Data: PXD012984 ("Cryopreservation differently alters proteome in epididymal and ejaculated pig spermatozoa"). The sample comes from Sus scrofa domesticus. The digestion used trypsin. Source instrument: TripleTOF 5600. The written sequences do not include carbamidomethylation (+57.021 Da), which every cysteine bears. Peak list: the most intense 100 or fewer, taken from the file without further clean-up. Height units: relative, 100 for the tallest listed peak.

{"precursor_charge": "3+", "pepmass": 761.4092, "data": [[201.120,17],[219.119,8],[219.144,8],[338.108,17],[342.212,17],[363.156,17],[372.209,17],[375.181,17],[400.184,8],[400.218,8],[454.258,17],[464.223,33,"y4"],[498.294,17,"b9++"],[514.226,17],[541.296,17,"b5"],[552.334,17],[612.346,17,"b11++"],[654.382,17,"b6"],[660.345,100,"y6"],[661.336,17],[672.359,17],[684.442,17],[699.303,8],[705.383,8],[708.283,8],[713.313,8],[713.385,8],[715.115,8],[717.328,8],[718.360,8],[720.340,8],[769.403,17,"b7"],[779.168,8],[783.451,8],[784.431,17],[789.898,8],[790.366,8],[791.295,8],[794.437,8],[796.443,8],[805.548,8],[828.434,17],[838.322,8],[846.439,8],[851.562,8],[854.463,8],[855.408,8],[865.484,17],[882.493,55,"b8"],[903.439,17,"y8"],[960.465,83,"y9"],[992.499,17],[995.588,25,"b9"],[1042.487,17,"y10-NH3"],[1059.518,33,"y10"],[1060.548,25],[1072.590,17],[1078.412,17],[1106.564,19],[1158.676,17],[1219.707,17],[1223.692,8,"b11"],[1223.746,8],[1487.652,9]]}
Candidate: DSKPLLDILEVVGGWPVAMDK
How sure: 0.99
Other candidates: -
Mods: none | Calculated mass: 2281.2028 Da | Error: +1.3 ppm | Bonds covered: 10 of 20 | Neutral mass: 2281.206 Da